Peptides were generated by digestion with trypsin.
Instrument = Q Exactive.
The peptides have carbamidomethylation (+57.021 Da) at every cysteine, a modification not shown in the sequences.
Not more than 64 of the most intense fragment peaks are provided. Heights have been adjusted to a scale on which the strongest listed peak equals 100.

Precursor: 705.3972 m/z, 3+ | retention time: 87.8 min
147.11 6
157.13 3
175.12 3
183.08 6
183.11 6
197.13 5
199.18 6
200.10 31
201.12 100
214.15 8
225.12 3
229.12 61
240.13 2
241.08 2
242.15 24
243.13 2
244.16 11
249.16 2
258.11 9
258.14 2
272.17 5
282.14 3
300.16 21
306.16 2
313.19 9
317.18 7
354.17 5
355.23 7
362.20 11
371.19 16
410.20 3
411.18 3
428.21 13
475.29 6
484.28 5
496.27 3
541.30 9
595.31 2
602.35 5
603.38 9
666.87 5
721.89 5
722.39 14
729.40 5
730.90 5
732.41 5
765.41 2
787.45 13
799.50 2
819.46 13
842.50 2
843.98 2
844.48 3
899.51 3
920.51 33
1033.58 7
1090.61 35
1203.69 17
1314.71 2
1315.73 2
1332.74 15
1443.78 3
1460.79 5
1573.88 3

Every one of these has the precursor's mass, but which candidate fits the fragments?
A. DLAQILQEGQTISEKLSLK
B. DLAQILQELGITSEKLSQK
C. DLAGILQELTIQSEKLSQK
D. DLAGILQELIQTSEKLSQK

B
Totals of matched b and y ions: 14 for A, 21 for B, 9 for C and 9 for D.

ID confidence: 0.99
Fragment matches: 147.11 y1, 200.10 int. AQ, 201.12 a2, 214.15 int. QI-CO, 229.12 b2, 242.15 int. QI, 258.11 int. QE, 258.14 y2-NH3, 282.14 b3-H2O, 300.16 b3, 313.19 int. LAQ, 355.23 int. QIL, 362.20 y3, 371.19 int. LQE, 410.20 b4-H2O, 411.18 b4-NH3, 428.21 b4, 475.29 y4, 484.28 int. ILQE, 541.30 b5, 602.35 y11 2+, 603.38 y5, 666.87 y12 2+, 721.89 y13-H2O 2+, 722.39 y13-NH3 2+, 730.90 y13 2+, 765.41 b7-NH3, 787.45 y14 2+, 819.46 y7, 843.98 y15 2+, 899.51 y16-NH3 2+, 920.51 y8, 1033.58 y9, 1090.61 y10, 1203.69 y11, 1314.71 y12-H2O, 1332.74 y12, 1443.78 y13-NH3, 1460.79 y13, 1573.88 y14